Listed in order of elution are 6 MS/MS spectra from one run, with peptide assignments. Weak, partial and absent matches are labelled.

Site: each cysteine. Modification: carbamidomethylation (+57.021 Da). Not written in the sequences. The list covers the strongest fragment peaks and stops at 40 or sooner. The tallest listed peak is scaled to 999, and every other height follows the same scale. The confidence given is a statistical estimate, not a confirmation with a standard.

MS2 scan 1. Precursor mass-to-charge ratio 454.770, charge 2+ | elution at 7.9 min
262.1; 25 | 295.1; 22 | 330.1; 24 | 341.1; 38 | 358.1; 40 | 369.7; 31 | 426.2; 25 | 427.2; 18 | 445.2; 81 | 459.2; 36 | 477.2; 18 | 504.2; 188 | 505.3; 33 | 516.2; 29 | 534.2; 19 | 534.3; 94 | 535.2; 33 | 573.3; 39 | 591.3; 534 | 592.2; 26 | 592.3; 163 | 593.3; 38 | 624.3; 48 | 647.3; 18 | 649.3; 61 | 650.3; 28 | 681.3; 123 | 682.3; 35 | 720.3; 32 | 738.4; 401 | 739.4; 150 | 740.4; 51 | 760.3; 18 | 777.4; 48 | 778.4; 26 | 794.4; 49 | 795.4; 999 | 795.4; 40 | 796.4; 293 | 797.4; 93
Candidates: unidentified

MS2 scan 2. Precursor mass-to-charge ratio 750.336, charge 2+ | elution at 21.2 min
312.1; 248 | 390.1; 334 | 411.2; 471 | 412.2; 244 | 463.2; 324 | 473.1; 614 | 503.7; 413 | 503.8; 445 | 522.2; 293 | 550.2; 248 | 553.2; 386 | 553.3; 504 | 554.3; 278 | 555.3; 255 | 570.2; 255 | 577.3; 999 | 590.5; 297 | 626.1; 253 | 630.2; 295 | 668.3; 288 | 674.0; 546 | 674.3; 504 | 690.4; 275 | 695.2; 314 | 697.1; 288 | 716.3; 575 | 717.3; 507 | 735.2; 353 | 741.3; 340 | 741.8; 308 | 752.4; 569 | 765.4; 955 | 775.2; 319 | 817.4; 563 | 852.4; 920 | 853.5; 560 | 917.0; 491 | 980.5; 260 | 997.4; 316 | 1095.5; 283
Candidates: not identified

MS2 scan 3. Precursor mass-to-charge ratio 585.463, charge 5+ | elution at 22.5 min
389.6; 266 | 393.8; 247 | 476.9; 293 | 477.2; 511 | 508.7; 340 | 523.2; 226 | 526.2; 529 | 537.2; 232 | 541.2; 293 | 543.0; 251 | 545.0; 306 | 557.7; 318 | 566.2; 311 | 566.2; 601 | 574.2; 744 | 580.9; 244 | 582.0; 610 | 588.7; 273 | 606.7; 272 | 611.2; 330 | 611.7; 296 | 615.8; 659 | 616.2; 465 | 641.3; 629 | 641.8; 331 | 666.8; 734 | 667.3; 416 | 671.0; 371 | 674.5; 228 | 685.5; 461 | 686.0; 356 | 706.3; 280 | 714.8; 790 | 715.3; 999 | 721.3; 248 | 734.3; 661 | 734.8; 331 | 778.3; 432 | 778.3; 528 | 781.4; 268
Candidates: unassigned

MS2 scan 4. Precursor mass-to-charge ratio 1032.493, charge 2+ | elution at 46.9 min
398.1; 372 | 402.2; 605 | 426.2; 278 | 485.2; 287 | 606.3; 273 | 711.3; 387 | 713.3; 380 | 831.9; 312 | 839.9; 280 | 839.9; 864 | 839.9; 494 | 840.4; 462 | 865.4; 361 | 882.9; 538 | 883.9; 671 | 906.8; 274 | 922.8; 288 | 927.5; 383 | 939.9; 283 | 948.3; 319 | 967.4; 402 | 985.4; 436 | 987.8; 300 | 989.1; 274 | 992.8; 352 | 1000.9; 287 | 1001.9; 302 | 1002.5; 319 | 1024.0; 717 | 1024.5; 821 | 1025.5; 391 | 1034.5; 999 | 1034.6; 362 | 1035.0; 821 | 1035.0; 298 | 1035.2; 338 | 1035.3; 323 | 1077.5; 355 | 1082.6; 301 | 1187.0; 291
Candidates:
#1 GQNSPGGDNGTGFMQTLAALK, probable, 85%
#2 something unlisted, unlikely, 15%
Modified residues: none | Chemical formula: C86H138N26O31S | Explained intensity: 15% | Cleavages seen: 6 of 20 | Order taken from the database: G1-Q2, P5-D8, N9-T11, G12-L17, A18-K21
Peak assignments:
398.1; 372 unknown | 402.2; 605 y4 | 426.2; 278 unknown | 485.2; 287 unknown | 606.3; 273 unknown | 711.3; 387 unknown | 713.3; 380 b8 | 831.9; 312 unknown | 839.9; 280 y17 2+ | 839.9; 864 unknown | 839.9; 494 unknown | 840.4; 462 unknown | 865.4; 361 unknown | 882.9; 538 y18 2+ | 883.9; 671 unknown | 906.8; 274 unknown | 922.8; 288 unknown | 927.5; 383 unknown | 939.9; 283 y19 2+ | 948.3; 319 unknown | 967.4; 402 unknown | 985.4; 436 b11 | 987.8; 300 unknown | 989.1; 274 unknown | 992.8; 352 unknown | 1000.9; 287 unknown | 1001.9; 302 unknown | 1002.5; 319 unknown | 1024.0; 717 unknown | 1024.5; 821 unknown | 1025.5; 391 unknown | 1034.5; 999 unknown | 1034.6; 362 unknown | 1035.0; 821 unknown | 1035.0; 298 unknown | 1035.2; 338 unknown | 1035.3; 323 unknown | 1077.5; 355 unknown | 1082.6; 301 unknown | 1187.0; 291 unknown

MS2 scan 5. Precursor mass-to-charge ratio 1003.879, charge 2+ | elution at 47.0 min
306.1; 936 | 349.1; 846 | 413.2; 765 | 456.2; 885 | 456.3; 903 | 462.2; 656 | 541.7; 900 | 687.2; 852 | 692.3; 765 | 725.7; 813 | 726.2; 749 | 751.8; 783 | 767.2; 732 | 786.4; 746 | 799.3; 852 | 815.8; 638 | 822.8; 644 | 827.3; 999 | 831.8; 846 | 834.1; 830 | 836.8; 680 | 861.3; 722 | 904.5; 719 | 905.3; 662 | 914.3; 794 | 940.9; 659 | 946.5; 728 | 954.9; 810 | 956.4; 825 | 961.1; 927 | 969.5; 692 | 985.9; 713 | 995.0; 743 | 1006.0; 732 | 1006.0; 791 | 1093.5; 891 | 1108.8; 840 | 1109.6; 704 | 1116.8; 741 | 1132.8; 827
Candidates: unknown

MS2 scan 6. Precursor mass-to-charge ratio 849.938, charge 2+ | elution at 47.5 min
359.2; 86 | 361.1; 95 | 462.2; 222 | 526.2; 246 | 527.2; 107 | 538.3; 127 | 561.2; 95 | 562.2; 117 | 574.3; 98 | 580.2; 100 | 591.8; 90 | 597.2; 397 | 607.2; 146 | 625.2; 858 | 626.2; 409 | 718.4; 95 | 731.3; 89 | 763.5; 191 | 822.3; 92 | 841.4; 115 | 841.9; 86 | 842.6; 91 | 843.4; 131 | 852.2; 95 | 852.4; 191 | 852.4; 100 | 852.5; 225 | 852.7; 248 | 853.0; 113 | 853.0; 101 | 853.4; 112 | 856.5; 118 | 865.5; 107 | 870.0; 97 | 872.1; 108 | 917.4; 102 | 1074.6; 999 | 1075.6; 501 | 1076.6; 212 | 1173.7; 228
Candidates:
#1 YTGGM[Oxidation]VPDVYQILVK, likely, 75%
#2 something unlisted, unlikely, 25%
Peak assignments:
359.2; 86 y3 | 361.1; 95 b4-H2O | 462.2; 222 unknown | 526.2; 246 b5 | 527.2; 107 b5 M+1 | 538.3; 127 unknown | 561.2; 95 unknown | 562.2; 117 unknown | 574.3; 98 unknown | 580.2; 100 unknown | 591.8; 90 unknown | 597.2; 397 a6 | 607.2; 146 b6-H2O | 625.2; 858 b6 | 626.2; 409 b6 M+1 | 718.4; 95 unknown | 731.3; 89 unknown | 763.5; 191 y6 | 822.3; 92 unknown | 841.4; 115 unknown | 841.9; 86 unknown | 842.6; 91 unknown | 843.4; 131 unknown | 852.2; 95 unknown | 852.4; 191 unknown | 852.4; 100 unknown | 852.5; 225 unknown | 852.7; 248 unknown | 853.0; 113 unknown | 853.0; 101 unknown | 853.4; 112 unknown | 856.5; 118 unknown | 865.5; 107 unknown | 870.0; 97 unknown | 872.1; 108 unknown | 917.4; 102 unknown | 1074.6; 999 y9 | 1075.6; 501 y9 M+1 | 1076.6; 212 unknown | 1173.7; 228 y10

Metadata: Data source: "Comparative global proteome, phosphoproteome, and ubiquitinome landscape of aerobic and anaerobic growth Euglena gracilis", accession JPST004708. The sample comes from Euglena gracilis. Experimental condition: strain: NIES-48; material: cells; treatment: anaerobic (sealed, dark, no shaking, 2 days); medium: nitrogen-free modified Cramer-Myers medium pH 3.5; extract: K-epsilon-GG ubiquitin remnant peptide enrichment; method: timsTOF HT, 60 min gradient, DDA. Protein digestion was performed with trypsin. Fragments were measured at unit resolution, so match them within 0.5 m/z.